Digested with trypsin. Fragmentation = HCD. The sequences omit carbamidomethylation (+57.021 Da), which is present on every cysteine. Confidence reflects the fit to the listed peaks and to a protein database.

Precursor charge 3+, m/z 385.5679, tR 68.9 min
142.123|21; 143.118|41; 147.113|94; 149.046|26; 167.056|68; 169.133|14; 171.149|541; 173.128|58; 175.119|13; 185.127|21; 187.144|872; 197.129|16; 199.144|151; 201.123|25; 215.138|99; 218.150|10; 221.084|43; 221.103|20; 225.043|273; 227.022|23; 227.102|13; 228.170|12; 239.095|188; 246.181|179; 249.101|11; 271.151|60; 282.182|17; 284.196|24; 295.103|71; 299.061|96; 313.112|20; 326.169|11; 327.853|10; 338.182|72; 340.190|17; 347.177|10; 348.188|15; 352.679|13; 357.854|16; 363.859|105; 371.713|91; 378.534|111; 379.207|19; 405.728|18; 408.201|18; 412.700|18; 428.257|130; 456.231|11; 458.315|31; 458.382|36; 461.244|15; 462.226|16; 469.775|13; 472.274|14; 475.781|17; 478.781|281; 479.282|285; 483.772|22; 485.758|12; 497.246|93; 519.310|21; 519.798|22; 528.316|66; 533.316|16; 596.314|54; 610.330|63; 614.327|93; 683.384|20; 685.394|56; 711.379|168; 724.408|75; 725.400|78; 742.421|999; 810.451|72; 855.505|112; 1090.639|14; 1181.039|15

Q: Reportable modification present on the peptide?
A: None to report.

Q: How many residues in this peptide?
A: Peptide length = 11 residues.

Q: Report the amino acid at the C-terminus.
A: Lysine, i.e. K.

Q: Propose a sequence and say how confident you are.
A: VVTIGGRPEVK, 99%

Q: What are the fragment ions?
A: y7 (742.421); int(TI-CO) (187.144); a2 (171.149); y9(2+) iso1 (479.282); y9(2+) (478.781); y2 (246.181); b2 (199.144); y8(2+) (428.257); y8 (855.505); int(TI) (215.138); y1 (147.113); y7(2+) (371.713); y7-NH3 (725.400); y7-H2O (724.408); y10(2+) (528.316); int(GGR) (271.151); int(VT-CO) (173.128); y6 (685.394); int(VT) (201.123); y10-NH3(2+) (519.798); y10-H2O(2+) (519.310); b3-H2O (282.182); int(TI-H2O) (197.129); y4 (472.274); int(PE) (227.102); y9-H2O(2+) (469.775); y2-H2O (228.170); int(PEV) (326.169)

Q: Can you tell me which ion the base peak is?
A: Ion y7 is the peak at m/z 742.421: the last 7 residues (GGRPEVK), charge 1+.

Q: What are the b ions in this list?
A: b2.

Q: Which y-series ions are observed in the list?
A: y1, y2, y4, y6, y7, y8, y9 and y10.

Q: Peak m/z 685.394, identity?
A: m/z 685.394 is labelled y6, which refers to the last 6 residues (GRPEVK), charge 1+.